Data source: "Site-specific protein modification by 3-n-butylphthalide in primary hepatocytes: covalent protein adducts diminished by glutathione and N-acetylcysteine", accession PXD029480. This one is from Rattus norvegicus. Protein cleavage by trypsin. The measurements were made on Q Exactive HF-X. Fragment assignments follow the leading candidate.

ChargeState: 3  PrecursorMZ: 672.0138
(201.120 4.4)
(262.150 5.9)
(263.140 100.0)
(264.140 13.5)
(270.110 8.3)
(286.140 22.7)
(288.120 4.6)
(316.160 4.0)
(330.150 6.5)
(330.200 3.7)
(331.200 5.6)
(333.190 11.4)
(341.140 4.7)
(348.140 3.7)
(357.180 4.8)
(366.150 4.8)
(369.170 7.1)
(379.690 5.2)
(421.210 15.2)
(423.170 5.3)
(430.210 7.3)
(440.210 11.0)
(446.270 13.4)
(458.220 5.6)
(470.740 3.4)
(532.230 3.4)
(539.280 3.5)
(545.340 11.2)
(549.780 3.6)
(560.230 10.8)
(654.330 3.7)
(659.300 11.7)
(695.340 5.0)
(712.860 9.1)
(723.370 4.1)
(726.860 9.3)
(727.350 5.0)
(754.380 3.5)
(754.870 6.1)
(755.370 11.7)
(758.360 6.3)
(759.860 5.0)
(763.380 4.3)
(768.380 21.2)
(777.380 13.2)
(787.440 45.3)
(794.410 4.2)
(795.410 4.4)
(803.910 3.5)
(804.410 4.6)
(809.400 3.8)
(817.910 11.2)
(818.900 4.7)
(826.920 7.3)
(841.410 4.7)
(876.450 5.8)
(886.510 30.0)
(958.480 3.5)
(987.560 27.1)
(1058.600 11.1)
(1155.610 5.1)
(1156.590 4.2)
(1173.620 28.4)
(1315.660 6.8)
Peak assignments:
ion	m/z
y2	263.140
y12	1155.610
b3	366.150
b4	423.170
b5	560.230
b6	659.300
b6++	330.150
b7	758.360
b7++	379.690
b8++	430.210
b9	958.480
b14	1315.660
b15++	726.860
b16++	777.380
b17++	826.920
b18++	876.450
y16-H2O++	787.440
b3-H2O	348.140
b8-H2O	841.410
b8-H2O++	421.210
b9-H2O++	470.740
b11-H2O++	549.780
b16-H2O++	768.380
b17-H2O++	817.910
Candidates, best first:
1) NNHGHVVTVASAAGHTVVPF - very high
Molecular formula: C89H136N28O26
Theoretical neutral mass: 2013.0181 Da
Matched intensity: 49%
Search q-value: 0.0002
Observed mass: 2013.020 Da
Order not shown by the fragments: N1-H3, A10-G14, P19-F20